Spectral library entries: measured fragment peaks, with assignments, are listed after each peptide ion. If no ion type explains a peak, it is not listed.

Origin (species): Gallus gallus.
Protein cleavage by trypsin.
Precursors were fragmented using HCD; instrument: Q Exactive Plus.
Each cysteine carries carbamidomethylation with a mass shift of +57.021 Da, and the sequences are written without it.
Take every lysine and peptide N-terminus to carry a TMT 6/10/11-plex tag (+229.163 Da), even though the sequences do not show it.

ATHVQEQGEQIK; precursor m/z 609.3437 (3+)
101.071 <21.83> immonium Q,
110.071 <21.44> immonium H,
187.071 <3.98> internal GE,
228.133 <7.02> internal VQ,
230.170 <30.27> cleaved tag,
240.097 <10.67> internal QE-H2O,
258.108 <10.57> internal QE,
261.156 <4.22> b3-H2O²⁺,
270.160 <46.75> b3²⁺,
297.119 <5.68> internal EQG-H2O,
301.206 <6.60> b1,
315.128 <6.12> internal EQG,
319.695 <20.06> b4²⁺,
376.275 <68.31> y1,
383.723 <47.46> b5²⁺,
402.255 <25.85> b2,
448.245 <38.04> b6²⁺,
489.358 <32.89> y2,
503.762 <5.43> b7-NH3²⁺,
511.319 <15.98> a3,
512.274 <10.03> b7²⁺,
521.301 <5.26> b3-H2O,
532.273 <5.88> b8-NH3²⁺,
539.313 <100.00> b3,
540.783 <8.25> b8²⁺,
585.816 <5.82> y8-H2O²⁺,
605.302 <8.04> b9²⁺,
617.416 <28.00> y3,
638.380 <41.53> b4,
728.444 <4.29> y4-H2O,
746.459 <8.87> y4,
766.435 <12.10> b5,
803.481 <42.24> y5,
895.478 <6.10> b6,
914.508 <11.46> y6-NH3,
931.532 <8.34> y6,
1042.560 <4.99> y7-H2O,
1060.577 <11.98> y7
Confidence in the match: 99%

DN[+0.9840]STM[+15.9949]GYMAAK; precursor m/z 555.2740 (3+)
104.053 <14.64> immonium M,
136.075 <100.00> immonium Y,
175.090 <5.23> internal MA-CO,
177.069 <3.13> internal M[+15.9949]G-CO,
193.097 <11.33> internal GY-CO,
203.084 <2.74> internal MA,
205.064 <6.12> internal M[+15.9949]G,
221.092 <2.77> internal GY,
230.170 <27.64> cleaved tag,
345.195 <2.73> b1,
376.275 <41.77> y1,
447.312 <57.47> y2,
460.223 <11.59> b2,
518.349 <69.09> y3,
547.253 <8.19> b3,
620.307 <4.87> a4,
630.291 <25.24> b4-H2O,
648.300 <20.73> b4,
649.389 <36.69> y4,
788.358 <16.53> b6-CH4SO,
795.339 <12.25> b5,
824.363 <2.29> a6,
852.358 <49.10> b6,
869.474 <3.55> y6,
987.427 <5.25> a7,
1015.418 <11.57> b7
Confidence in the match: 99%

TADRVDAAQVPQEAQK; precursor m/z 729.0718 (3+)
101.071 <14.47> immonium Q,
226.118 <17.53> internal PQ,
230.170 <52.16> cleaved tag,
231.170 <7.98> cleaved tag isotope,
240.097 <7.73> internal QE-H2O,
258.107 <12.18> internal QE,
355.162 <13.88> internal PQE,
376.273 <31.38> y1,
435.721 <8.23> b6-NH3²⁺,
444.241 <36.63> b6²⁺,
465.265 <26.86> y6²⁺,
504.331 <22.42> y2,
517.283 <9.62> b3,
575.369 <20.84> y3,
579.308 <100.00> b9²⁺,
628.844 <34.27> b10²⁺,
704.409 <23.66> y4,
723.390 <23.66> precursor-NH3³⁺,
815.445 <7.74> y5-NH3,
832.470 <11.77> y5,
887.476 <7.47> b6,
929.524 <69.15> y6,
1157.599 <27.31> b9,
1256.660 <12.18> b10
Confidence in the match: 99%

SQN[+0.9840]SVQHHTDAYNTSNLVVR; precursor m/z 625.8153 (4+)
101.071 <9.15> immonium Q,
110.071 <64.06> immonium H,
136.076 <100.00> immonium Y,
158.092 <8.75> y1-NH3,
175.118 <51.37> y1,
198.087 <8.43> internal NT-H2O,
199.144 <6.71> internal VV,
200.139 <9.09> internal VQ-CO,
202.081 <11.21> internal SN,
216.098 <9.30> internal NT,
228.134 <8.56> internal VQ,
230.170 <13.89> cleaved tag,
257.160 <14.51> y2-NH3,
274.187 <41.72> y2,
315.165 <9.01> internal SVQ,
317.203 <9.78> b1,
354.140 <8.47> internal HTD,
373.255 <56.64> y3,
425.178 <8.26> internal HTDA,
445.260 <14.00> b2,
455.551 <41.50> b10³⁺,
479.230 <9.53> b11³⁺,
486.338 <43.65> y4,
506.255 <19.29> b7²⁺,
560.287 <57.28> b3,
571.599 <6.99> b13³⁺,
574.784 <27.49> b8²⁺,
583.355 <6.34> y5-NH3,
600.381 <82.47> y5,
647.319 <27.32> b4,
670.389 <8.22> y6-NH3,
673.816 <24.56> b10-H2O²⁺,
674.308 <14.56> b10-NH3²⁺,
682.823 <92.24> b10²⁺,
687.414 <64.16> y6,
709.329 <16.46> b11-H2O²⁺,
718.339 <87.89> b11²⁺,
746.380 <16.19> b5,
788.461 <35.94> y7,
790.863 <6.65> b12-H2O²⁺,
799.872 <28.37> b12²⁺,
846.457 <6.07> a6,
847.885 <7.76> b13-H2O²⁺,
856.894 <26.78> b13²⁺,
874.447 <34.16> b6,
885.469 <9.81> y8-NH3,
902.503 <17.40> y8,
983.502 <7.15> a7,
1011.503 <38.43> b7
Confidence in the match: 99%

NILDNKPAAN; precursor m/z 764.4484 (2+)
169.097 <4.00> internal PA,
230.170 <49.60> cleaved tag,
240.134 <3.69> internal PAA,
316.218 <5.17> a1,
344.212 <30.60> b1,
372.187 <8.95> y4,
429.302 <11.45> a2,
457.295 <22.60> b2,
472.306 <8.06> internal NK,
570.382 <11.73> b3,
578.856 <38.68> b6²⁺,
627.382 <5.23> b7²⁺,
654.387 <2.72> b8-NH3²⁺,
662.901 <29.41> b8²⁺,
685.407 <41.26> b4,
698.420 <24.29> b9²⁺,
712.415 <3.28> y5-NH3,
729.447 <7.83> y5,
755.438 <10.93> precursor-H2O²⁺,
755.933 <100.00> precursor-NH3²⁺,
799.450 <7.94> b5,
826.459 <10.68> y6-NH3,
843.485 <19.97> y6,
941.483 <3.61> y7-NH3,
958.515 <8.97> y7,
1071.601 <9.80> y8,
1156.700 <4.29> b6,
1167.653 <3.34> y9-NH3,
1184.683 <4.90> y9
Confidence in the match: 99%